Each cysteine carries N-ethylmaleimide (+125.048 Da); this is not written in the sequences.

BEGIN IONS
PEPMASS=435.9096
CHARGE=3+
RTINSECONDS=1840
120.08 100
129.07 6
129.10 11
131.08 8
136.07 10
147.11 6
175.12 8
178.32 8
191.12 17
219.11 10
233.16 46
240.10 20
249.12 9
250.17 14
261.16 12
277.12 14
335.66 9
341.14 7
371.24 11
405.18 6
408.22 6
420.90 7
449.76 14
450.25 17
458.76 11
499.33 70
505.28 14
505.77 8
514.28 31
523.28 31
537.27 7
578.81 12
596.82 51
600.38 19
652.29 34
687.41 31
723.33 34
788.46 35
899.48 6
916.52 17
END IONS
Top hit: LFEQTSTPVRK
Probability correct: 99%
Modified residues: none
Elemental formula: C58H96N16O18
Calculated mass: 1304.7089 Da
Precursor error: -1.4 ppm
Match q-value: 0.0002
Neutral mass: 1304.707 Da
Peaks accounted for:
immonium F	120.08
y1-H2O	129.10
y1	147.11
a2	233.16
int(FE-CO)	249.12
y4^2+	250.17
b2	261.16
int(FE)	277.12
int(FEQ)	405.18
y8-H2O^2+	449.76
y8-NH3^2+	450.25
y8^2+	458.76
y4	499.33
y9-H2O^2+	514.28
y9^2+	523.28
y10^2+	596.82
y5	600.38
y6	687.41
y7	788.46
y8	916.52
Likely co-fragmented peptide: FADENFK [z=2] - b2 219.11, y3 408.22, y4 537.27, y5 652.29, y6 723.33

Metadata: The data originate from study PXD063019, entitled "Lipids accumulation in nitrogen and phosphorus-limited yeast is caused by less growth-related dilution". The study covers Yarrowia lipolytica and Rhodotorula toruloides. Experimental condition: strain: IFO0880; material: cells; method: label-free data-dependent acquisition, Orbitrap Fusion Lumos. Enzyme: trypsin. Fragmentation method: HCD.